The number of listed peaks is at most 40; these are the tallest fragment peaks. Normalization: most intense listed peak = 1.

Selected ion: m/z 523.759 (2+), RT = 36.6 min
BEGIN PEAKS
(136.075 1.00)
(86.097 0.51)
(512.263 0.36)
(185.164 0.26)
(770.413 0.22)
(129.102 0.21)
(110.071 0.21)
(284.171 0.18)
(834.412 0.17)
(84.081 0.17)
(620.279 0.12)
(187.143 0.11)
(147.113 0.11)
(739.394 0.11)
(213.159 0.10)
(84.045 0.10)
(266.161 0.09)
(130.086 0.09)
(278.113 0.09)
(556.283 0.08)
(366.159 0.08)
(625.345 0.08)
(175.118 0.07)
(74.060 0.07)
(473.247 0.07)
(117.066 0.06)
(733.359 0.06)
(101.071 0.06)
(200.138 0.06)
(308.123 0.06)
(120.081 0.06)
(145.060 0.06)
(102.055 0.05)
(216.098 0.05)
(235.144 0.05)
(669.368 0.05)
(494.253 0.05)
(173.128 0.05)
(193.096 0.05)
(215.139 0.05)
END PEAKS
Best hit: SGYNLPMHK
Posterior probability: 0.99
Modified residues: none | Elemental formula: C46H71N13O13S | Calculated mass: 1045.5015 Da | Matched intensity: 64% | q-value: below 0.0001 | Observed mass: 1045.503 Da | Order not shown by the fragments: S1-G2, P6-M7
Annotated peaks: 147.113 y(1) | 284.171 y(2) | 512.263 y(4) | 625.345 y(5) | 739.394 y(6) | 145.060 b(2) | 308.123 b(3) | 129.102 y(1)-18 | 130.086 y(1)-17 | 266.161 y(2)-18 | 494.253 y(4)-18 | 117.066 a(2) | 278.113 int(YN) | 366.159 int(PMH) | 84.081 immonium K-17 | 86.097 immonium L/I | 110.071 immonium H | 136.075 immonium Y

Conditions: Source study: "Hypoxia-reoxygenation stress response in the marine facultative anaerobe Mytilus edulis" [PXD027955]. Organism of origin: Mytilus edulis. Conditions of this sample: material: digestive gland mitochondria; extract: phosphoprotein enrichment; treatment: normoxic control. Protease used: trypsin. Instrument of acquisition: Q Exactive.